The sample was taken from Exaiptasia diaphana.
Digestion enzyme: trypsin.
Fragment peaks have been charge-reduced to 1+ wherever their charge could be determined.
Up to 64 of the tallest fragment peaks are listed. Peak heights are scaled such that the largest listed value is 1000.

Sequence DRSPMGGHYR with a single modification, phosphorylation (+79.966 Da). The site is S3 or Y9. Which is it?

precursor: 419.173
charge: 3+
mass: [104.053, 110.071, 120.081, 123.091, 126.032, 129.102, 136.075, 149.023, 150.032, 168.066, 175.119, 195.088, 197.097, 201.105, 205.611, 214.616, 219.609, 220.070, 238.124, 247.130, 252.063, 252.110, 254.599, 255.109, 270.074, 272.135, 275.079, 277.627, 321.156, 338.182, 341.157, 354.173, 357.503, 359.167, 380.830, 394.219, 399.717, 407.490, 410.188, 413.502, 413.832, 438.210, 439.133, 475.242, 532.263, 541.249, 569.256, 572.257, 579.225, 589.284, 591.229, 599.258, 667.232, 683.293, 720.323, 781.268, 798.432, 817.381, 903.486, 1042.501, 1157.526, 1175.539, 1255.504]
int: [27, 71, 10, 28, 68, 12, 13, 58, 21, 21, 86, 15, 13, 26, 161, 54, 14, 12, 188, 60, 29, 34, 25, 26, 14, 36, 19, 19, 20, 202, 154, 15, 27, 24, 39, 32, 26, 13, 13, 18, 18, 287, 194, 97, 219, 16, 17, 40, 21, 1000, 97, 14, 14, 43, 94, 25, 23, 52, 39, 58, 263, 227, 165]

The modification is assigned to S3: DRS[Phospho]PMGGHYR. y2 at 338.182, y4 at 532.263 and y5 at 589.284: consistent with S3, not with Y9.

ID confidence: almost certain
Assignments:
  175.119 y1
  338.182 y2
  475.242 y3
  238.124 y3++
  532.263 y4
  589.284 y5
  720.323 y6
  817.381 y7
  380.830 y9+++
  272.135 b2
  439.133 b3
  220.070 b3++
  667.232 b5
  781.268 b7
  321.156 y2-NH3
  572.257 y5-NH3
  1042.501 y9-H3PO4
  255.109 b2-NH3
  341.157 b3-H3PO4
  438.210 b4-H3PO4
  219.609 b4-H3PO4++
  569.256 b5-H3PO4
  683.293 b7-H3PO4
  1255.504 precursor
  195.088 int(GH)
  252.110 int(GGH)
  104.053 imm. M
  110.071 imm. H
  136.075 imm. Y